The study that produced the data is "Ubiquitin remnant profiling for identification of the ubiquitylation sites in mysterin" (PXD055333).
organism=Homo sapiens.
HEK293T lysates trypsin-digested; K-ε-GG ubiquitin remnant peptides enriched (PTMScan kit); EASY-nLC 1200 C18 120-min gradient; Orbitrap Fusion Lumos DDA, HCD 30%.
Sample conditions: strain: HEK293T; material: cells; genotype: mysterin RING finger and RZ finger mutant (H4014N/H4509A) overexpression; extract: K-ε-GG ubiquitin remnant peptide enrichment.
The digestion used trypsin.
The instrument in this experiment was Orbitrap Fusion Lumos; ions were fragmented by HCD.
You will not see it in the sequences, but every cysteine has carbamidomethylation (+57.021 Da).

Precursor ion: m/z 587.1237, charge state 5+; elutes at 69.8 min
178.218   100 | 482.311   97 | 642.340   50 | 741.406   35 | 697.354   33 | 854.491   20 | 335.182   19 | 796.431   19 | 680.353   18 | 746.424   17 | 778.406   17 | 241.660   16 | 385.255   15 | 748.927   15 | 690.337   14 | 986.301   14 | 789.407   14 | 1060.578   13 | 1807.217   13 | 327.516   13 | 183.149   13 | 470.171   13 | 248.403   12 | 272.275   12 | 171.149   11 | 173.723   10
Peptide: EK[+114.0429]EPVVVETVEEKKEPILVCPPLR
Match probability: 90%
Runners-up: none
PTMs: a diglycine remnant of ubiquitin on K2
Error: +1.2 ppm
Share of listed intensity explained: 49%
Bonds covered: 7 of 23
Taxon: Homo sapiens
Precursor neutral mass: 2930.582 Da
Residues the ladder does not order: E1-V5, V7-I17, P22-R24
Annotated peaks: y4++ (241.660), y3 (385.255), y4 (482.311), y5 (642.340), b5 (697.354), y6 (741.406), b6-H2O (778.406), b6 (796.431), y7 (854.491)